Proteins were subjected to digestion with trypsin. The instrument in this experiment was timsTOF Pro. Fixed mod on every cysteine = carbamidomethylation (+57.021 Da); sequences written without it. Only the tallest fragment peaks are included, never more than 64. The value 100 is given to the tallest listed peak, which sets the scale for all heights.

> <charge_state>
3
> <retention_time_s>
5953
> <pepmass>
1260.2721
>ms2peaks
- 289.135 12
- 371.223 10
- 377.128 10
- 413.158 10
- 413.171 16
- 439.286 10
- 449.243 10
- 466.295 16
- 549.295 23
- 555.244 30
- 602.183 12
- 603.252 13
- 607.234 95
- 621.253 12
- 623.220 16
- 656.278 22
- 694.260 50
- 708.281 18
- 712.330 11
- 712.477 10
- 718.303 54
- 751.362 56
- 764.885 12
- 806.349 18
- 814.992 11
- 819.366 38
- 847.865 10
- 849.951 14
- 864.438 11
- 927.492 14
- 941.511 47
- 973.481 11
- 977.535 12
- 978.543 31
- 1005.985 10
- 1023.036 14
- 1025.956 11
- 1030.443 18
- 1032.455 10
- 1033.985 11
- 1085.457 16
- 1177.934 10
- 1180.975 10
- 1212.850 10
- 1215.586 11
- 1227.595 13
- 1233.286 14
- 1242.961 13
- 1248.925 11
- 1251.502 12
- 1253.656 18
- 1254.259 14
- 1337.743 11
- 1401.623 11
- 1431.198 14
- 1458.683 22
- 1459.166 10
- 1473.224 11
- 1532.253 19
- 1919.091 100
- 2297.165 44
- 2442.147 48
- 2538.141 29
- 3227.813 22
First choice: EDNPVYTTTM(+15.99)TGGVQGAESQSTLTAFVLIAMTEATK (0.60)
Measured neutral mass: 3777.794 Da
Matched peaks:
549.295	y5
751.362	y7
864.438	y8
977.535	y9
2297.165	y22
555.244	b5
718.303	b6
819.366	b7
1251.502	b11-H2O
2538.141	b25-H2O
1254.259	parent-H2O+++